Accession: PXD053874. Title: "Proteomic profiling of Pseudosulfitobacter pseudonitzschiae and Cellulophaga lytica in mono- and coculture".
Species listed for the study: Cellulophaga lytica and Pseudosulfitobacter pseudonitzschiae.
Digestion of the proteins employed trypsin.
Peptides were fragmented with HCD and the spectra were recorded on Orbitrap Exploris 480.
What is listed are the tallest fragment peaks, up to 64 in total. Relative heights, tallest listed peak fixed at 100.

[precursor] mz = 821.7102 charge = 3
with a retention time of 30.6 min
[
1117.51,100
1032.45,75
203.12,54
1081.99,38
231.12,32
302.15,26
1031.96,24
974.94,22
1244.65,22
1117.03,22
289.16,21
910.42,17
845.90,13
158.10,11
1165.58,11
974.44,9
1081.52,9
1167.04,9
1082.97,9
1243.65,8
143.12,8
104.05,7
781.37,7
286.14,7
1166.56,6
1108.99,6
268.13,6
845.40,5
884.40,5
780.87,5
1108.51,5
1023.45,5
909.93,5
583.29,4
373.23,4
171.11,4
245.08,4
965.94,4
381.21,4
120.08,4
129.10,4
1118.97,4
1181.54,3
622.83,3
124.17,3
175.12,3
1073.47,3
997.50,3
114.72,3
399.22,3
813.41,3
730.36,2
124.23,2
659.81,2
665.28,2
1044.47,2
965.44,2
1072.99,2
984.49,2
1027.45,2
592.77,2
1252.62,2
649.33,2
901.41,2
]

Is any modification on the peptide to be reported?
No, none to report.

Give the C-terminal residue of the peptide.
Arginine [R].

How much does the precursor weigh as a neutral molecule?
Using (m/z − 1.00728) × 3, the mass is 2462.109 Da.

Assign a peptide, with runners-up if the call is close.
{"MVAVDEEETYLRTNFSSSDNR": "confident, 99%"}

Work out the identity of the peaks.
{"175.12": "y(1)", "289.16": "y(2)", "665.28": "y(6)", "1027.45": "y(9)", "730.36": "y(12)++", "780.87": "y(13)++", "845.40": "y(14)++", "909.93": "y(15)++", "974.44": "y(16)++", "1031.96": "y(17)++", "231.12": "b(2)", "302.15": "b(3)", "901.41": "y(15)-NH3++", "965.44": "y(16)-H2O++", "965.94": "y(16)-NH3++", "1023.45": "y(17)-NH3++", "203.12": "a(2)", "286.14": "internal-AVD", "104.05": "Imm-M", "120.08": "Imm-F", "781.37": "y(13)++ M+1"}

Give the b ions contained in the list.
b2 and b3.

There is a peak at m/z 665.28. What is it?
That peak, m/z 665.28, is y(6): the last 6 residues (SSSDNR), charge 1+.